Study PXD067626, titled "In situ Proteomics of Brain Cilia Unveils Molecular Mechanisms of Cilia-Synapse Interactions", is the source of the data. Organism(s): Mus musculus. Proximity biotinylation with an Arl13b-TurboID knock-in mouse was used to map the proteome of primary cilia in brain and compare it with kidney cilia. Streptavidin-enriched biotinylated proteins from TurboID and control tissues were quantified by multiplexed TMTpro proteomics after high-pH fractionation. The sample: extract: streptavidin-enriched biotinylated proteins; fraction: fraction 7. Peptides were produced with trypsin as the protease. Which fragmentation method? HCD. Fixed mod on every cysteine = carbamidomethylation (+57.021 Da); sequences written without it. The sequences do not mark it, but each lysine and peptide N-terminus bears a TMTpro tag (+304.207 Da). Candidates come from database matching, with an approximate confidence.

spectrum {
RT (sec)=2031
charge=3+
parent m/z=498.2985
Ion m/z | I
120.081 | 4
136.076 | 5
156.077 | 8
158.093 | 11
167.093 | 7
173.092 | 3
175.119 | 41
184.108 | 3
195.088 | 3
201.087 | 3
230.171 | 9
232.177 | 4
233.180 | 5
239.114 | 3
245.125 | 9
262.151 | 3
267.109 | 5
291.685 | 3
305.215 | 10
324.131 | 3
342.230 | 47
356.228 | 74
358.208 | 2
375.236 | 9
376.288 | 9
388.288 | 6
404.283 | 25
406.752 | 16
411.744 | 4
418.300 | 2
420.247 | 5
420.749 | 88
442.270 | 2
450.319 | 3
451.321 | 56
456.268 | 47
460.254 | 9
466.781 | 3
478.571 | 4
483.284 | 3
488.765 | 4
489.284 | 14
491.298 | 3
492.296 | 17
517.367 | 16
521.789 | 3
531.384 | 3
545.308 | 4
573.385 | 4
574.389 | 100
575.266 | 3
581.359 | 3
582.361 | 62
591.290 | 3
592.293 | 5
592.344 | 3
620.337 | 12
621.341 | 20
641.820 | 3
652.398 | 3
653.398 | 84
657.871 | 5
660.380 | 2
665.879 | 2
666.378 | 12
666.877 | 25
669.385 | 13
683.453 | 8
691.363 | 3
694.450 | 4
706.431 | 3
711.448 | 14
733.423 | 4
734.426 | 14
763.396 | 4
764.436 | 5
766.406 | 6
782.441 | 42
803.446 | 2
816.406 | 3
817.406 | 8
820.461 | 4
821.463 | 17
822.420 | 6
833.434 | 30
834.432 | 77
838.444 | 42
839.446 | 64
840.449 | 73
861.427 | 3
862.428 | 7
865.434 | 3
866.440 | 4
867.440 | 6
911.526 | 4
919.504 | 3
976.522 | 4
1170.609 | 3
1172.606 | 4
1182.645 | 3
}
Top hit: VLGHEAMK (confident, 99%)
Modifications: only the fixed ones; Calculated mass: 1491.8729 Da; Error: +0.5 ppm; Intensity explained: 49%; Neutral mass: 1491.874 Da; Specificity: one end was not made by the enzyme; Order not fixed by the main ion series: none
Annotation: internal GH-CO = 167.09, internal EA-CO = 173.09, internal GH = 195.09, internal EA = 201.09, internal HE-CO = 239.11, internal HE = 267.11, y2++ = 291.69, cleaved tag = 305.22, internal GHE = 324.13, b4++ = 356.23, a1+ = 376.29, b1+ = 404.28, b5-H2O++ = 411.74, b5++ = 420.75, y1+ = 451.32, b6++ = 456.27, y5++ = 460.25, y6++ = 488.77, precursor-H2O+++ = 492.30, b2+ = 517.37, b7++ = 521.79, y7++ = 545.31, b3+ = 574.39, y2+ = 582.36, y3+ = 653.40, a4+ = 683.45, b4+ = 711.45, y4-H2O+ = 764.44, y4+ = 782.44, b6+ = 911.53, y5+ = 919.50, y6+ = 976.52